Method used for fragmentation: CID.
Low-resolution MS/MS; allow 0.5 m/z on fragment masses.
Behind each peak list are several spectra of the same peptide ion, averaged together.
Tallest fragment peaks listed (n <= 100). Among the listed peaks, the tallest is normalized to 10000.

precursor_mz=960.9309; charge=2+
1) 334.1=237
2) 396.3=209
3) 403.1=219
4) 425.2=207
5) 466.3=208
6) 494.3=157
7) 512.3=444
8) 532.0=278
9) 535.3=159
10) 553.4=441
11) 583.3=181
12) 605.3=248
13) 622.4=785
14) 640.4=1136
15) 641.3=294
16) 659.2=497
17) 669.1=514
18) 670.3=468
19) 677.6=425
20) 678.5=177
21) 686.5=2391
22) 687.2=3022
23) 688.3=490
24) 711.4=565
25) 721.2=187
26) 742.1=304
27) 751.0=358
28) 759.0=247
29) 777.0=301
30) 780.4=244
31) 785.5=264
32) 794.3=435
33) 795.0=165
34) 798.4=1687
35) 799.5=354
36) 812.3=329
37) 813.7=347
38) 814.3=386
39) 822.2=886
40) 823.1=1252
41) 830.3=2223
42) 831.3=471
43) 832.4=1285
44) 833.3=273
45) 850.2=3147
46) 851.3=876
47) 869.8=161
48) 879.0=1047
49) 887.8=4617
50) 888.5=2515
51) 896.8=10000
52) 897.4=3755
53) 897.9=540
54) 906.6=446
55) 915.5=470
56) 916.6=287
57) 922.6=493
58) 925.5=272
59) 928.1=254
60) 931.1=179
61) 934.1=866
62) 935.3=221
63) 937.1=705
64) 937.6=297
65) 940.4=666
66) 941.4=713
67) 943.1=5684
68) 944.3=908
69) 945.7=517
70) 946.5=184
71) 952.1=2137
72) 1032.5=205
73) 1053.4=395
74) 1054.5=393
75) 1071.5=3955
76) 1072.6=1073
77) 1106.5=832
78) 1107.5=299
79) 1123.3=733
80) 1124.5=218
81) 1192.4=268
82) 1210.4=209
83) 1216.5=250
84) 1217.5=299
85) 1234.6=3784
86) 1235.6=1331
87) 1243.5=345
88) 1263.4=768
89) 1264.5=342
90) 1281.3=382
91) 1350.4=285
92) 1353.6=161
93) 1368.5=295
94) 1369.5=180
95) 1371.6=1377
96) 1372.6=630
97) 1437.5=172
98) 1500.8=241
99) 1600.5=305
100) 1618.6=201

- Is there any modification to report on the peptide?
  Yes, modified as follows: acetylation on the N-terminus and carbamidomethylation on C9.

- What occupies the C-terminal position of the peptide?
  Residue: lysine (K).

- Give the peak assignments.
  334.1 [b3+]; 403.1 [b4-H2O+]; 466.3 [y3+]; 535.3 [y4-H2O+]; 622.4 [y5-H2O+]; 640.4 [y5+]; 641.3 [y5+ iso1]; 659.2 [a6+]; 686.5 [y11++]; 687.2 [b6+]; 688.3 [b6+ iso1]; 711.4 [y6+]; 780.4 [y7-H2O+]; 794.3 [y13++]; 798.4 [y7+]; 799.5 [y7+ iso1]; 823.1 [y14++]; 832.4 [b7-H2O+]; 850.2 [b7+]; 851.3 [b7+ iso1]; 879.0 [b15-H2O++]; 887.8 [b15++]; 896.8 [y15++]; 940.4 [y8-H2O+]; 941.4 [y8-NH3+]; 952.1 [precursor-H2O++]; 1053.4 [y9-H2O+]; 1071.5 [y9+]; 1072.6 [y9+ iso1]; 1192.4 [b10-H2O+]; 1210.4 [b10+]; 1216.5 [y10-H2O+]; 1217.5 [y10-NH3+]; 1234.6 [y10+]; 1235.6 [y10+ iso1]; 1263.4 [b11-H2O+]; 1264.5 [b11-H2O+ iso1]; 1353.6 [y11-H2O+]; 1368.5 [b12+]; 1369.5 [b12+ iso1]; 1371.6 [y11+]; 1372.6 [y11+ iso1]; 1500.8 [y12+]; 1618.6 [b14+]

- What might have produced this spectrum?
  {"[+42.0106]-SFGSEHYLC[+57.0215]SASSYRK": 0.99}

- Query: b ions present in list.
  b3, b6, b7, b10, b12, b14 and b15.

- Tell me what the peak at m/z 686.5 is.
  m/z 686.5 = y11++; the last 11 residues (HYLCSASSYRK), charge 2+.

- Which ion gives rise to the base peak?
  The ion observed at m/z 896.8 is y15++. It represents the last 15 residues (FGSEHYLCSASSYRK), charge 2+.

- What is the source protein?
  Alpha-internexin (Ina, P23565), residues 2 to 17.